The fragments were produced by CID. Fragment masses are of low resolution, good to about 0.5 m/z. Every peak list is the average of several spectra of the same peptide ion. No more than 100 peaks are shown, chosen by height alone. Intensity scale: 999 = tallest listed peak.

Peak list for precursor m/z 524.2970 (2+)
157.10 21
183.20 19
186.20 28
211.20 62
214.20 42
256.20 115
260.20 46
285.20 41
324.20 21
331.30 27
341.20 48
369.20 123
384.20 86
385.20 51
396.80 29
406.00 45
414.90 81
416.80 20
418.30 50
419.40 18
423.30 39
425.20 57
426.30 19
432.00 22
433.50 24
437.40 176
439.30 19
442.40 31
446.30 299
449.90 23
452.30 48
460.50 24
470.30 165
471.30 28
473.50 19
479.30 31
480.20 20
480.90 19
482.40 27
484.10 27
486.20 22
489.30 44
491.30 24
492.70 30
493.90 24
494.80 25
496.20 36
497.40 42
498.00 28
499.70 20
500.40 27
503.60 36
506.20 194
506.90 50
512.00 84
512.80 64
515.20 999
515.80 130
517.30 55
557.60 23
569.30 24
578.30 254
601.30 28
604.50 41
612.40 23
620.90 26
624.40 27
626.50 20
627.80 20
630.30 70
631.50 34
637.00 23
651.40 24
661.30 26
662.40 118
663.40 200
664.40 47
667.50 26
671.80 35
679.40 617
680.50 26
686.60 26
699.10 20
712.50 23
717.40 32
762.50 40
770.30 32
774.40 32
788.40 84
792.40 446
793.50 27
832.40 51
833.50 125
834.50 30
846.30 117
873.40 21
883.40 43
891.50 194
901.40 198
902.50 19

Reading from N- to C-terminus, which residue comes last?
It is lysine (K).

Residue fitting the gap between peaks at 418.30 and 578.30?
The residue mass of cysteine (C) with carbamidomethylation is 160.03, which matches the gap of 160.00.

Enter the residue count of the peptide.
A total of 10 residues.

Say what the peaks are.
[(260.20, "y2"), (331.30, "y3"), (418.30, "y4"), (578.30, "y5"), (679.40, "y6"), (792.40, "y7"), (891.50, "y8"), (446.30, "y8 2+"), (157.10, "b2"), (256.20, "b3"), (369.20, "b4"), (470.30, "b5"), (630.30, "b6"), (717.40, "b7"), (788.40, "b8"), (901.40, "b9"), (661.30, "y6-H2O"), (662.40, "y6-NH3"), (774.40, "y7-H2O"), (437.40, "y8-H2O 2+"), (452.30, "b5-H2O"), (612.40, "b6-H2O"), (515.20, "parent-H2O 2+"), (419.40, "y4 iso1"), (471.30, "b5 iso1"), (680.50, "y6 iso1"), (793.50, "y7 iso1"), (902.50, "b9 iso1")]

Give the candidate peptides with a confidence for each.
GVVLTC[Carbamidomethyl]SALK (prob. 0.99)

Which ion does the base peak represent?
Assignment for m/z 515.20: parent-H2O 2+, i.e. the whole peptide after loss of water.